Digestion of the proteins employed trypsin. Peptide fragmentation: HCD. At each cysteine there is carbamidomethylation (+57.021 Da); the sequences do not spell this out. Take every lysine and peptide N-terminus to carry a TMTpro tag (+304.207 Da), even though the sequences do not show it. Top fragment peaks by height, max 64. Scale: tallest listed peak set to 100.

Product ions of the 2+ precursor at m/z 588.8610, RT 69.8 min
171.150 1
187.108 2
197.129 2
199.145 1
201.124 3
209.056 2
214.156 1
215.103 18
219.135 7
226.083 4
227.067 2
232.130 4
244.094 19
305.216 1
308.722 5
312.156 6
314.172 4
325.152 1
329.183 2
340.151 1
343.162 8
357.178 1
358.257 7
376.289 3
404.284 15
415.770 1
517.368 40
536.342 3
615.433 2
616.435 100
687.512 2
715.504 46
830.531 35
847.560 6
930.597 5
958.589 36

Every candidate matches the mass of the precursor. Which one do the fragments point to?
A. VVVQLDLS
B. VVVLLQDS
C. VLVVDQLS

C, sequence VLVVDQLS.

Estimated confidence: confident
Identified fragments:
- int VV-CO, 171.150
- int VD-CO, 187.108
- int VV, 199.145
- y2-H2O, 201.124
- int VD, 215.103
- y2, 219.135
- int DQ, 244.094
- intact tag, 305.216
- int VVD, 314.172
- y3-H2O, 329.183
- int VDQ, 343.162
- int DQL, 357.178
- a1, 376.289
- b1, 404.284
- b2, 517.368
- b3, 616.435
- a4, 687.512
- b4, 715.504
- b5, 830.531
- a6, 930.597
- b6, 958.589